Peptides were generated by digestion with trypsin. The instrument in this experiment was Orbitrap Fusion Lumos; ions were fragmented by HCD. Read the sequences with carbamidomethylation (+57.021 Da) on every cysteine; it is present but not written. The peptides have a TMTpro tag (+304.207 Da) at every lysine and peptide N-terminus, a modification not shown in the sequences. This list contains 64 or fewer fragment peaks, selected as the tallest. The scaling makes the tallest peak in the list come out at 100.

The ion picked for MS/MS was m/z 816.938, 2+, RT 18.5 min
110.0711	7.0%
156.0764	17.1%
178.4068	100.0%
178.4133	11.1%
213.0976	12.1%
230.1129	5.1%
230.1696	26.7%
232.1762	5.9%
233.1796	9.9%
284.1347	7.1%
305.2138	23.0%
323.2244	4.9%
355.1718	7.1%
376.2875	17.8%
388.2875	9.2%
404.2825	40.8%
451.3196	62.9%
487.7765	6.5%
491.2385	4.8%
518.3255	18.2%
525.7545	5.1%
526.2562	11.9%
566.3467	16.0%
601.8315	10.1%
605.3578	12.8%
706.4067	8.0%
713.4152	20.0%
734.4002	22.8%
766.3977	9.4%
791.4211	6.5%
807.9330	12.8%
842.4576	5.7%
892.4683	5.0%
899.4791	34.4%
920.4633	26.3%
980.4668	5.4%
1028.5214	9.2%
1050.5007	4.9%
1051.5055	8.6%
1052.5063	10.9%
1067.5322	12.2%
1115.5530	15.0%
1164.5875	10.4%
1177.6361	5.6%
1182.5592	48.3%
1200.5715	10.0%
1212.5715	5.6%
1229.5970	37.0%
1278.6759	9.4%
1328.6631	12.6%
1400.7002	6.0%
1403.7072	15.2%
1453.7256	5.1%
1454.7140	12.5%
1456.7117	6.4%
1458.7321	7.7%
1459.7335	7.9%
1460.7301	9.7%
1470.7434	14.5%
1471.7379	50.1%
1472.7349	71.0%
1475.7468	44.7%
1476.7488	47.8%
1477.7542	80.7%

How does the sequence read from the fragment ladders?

The precursor ion (m/z 816.938, charge 2+) has a neutral mass of 1631.861 Da.

y series, C-terminal residue first, counted from water plus a proton (19.018):
y1 451.3196: +432.3018 = K(+304.21)
y2 566.3467: +115.0271 = D
y3 713.4152: +147.0685 = F
y4 842.4576: +129.0424 = E
y5 899.4791: +57.0215 = G
y6 1028.5214: +129.0423 = E
y7 1115.5530: +87.0316 = S
y8 1229.5970: +114.0440 = N
Gap between the last y ion and the whole peptide (MH+): 403.27 = V with the terminal +304.21

Reading from the N-terminal end, the b series starts at a proton (1.007):
b1 404.2825: +403.2752 = V with the terminal +304.21
b2 518.3255: +114.0430 = N
b3 605.3578: +87.0323 = S
b4 734.4002: +129.0424 = E
b5 791.4211: +57.0209 = G
b6 920.4633: +129.0422 = E
b7 1067.5322: +147.0689 = F
b8 1182.5592: +115.0270 = D
Last b ion to MH+ minus water: 432.30 = K(+304.21)

Peptide matched to the spectrum: VNSEGEFDK, computed mass 1631.865 Da.

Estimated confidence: 0.99
Fragment annotation:
451.32 y1 +K
566.35 y2 +D
713.42 y3 +F
842.46 y4 +E
899.48 y5 +G
1028.52 y6 +E
1115.55 y7 +S
1229.60 y8 +N
404.28 b1 +V
518.33 b2 +N
605.36 b3 +S
734.40 b4 +E
791.42 b5 +G
920.46 b6 +E
1067.53 b7 +F
1182.56 b8 +D
1212.57 y8-NH3
1050.50 b7-NH3
376.29 a1
706.41 a4
892.47 a6
807.93 precursor-H2O²⁺
305.21 tag ion